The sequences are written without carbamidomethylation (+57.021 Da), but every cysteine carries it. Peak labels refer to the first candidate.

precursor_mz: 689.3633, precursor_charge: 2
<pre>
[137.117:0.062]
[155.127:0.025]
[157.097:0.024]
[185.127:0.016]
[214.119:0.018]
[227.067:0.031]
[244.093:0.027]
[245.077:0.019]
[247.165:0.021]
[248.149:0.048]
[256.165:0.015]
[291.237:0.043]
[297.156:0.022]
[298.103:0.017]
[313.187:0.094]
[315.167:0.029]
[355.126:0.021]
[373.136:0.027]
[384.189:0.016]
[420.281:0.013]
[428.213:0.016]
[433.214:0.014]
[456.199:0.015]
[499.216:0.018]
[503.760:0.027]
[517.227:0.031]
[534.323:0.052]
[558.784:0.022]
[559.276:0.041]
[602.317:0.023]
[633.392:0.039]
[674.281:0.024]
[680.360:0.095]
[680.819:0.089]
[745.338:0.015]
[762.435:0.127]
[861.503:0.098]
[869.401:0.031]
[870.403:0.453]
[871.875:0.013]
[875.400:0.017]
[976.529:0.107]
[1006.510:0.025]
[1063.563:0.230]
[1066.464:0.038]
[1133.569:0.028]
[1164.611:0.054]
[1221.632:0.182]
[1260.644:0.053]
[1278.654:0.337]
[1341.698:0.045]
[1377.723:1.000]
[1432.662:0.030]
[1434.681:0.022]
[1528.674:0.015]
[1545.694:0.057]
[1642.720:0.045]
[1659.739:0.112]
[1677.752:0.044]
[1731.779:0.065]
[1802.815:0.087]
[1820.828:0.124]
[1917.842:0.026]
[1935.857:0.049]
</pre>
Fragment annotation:
155.127,y1 +K(+8.01)
291.237,y2 +K(+8.01)
420.281,y3 +E
534.323,y4 +N
633.392,y5 +V
762.435,y6 +E
861.503,y7 +V
976.529,y8 +D
1063.563,y9 +S
1164.611,y10 +T
1221.632,y11 +G
1278.654,y12 +G
157.097,b2 +VG
214.119,b3 +G
315.167,b4 +T
517.227,b6 +SD
745.338,b8 +VE
137.117,y1-H2O
602.317,y11-H2O^2
1260.644,y12-H2O
297.156,b4-H2O
384.189,b5-H2O
499.216,b6-H2O
680.360,p-H2O^2
1377.723,p
Peptide: VGGTSDVEVNEK(+8.01)K(+8.01)
Certainty: 99%
Other contenders: none in contention
PTMs: a heavy SILAC label on K12 and a heavy SILAC label on K13 | Elemental formula: C44[13C]12H96N12[15N]4O23 | Mass error: +0.2 ppm | Explained intensity: 59% | From protein: 60 kDa heat shock protein, mitochondrial (HSPD1, P10809) | Location: 406-418 | Stretches of unproven order: none

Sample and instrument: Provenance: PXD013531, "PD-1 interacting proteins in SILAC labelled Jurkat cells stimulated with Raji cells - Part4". The sample was obtained from Homo sapiens. The study identifies proteins that interact with PD-1 in Jurkat T cells expressing Twin-Strep-tagged PD-1 after contact with SILAC heavy-labelled Raji B cells, expressing or lacking PD-L1, that present the superantigen SEE. Cells were analysed before stimulation and after 2 min of stimulation, in three independent replicates. Sample conditions: strain: Jurkat T cells with heavy-labelled Raji B cells; material: PD-1-OST affinity-purified complexes from cell lysate; extract: Strep-Tactin affinity purification. Digestion of the proteins employed trypsin. The spectra were recorded on Orbitrap Fusion Lumos. Charge deconvolution was applied to those fragments whose charge was readable.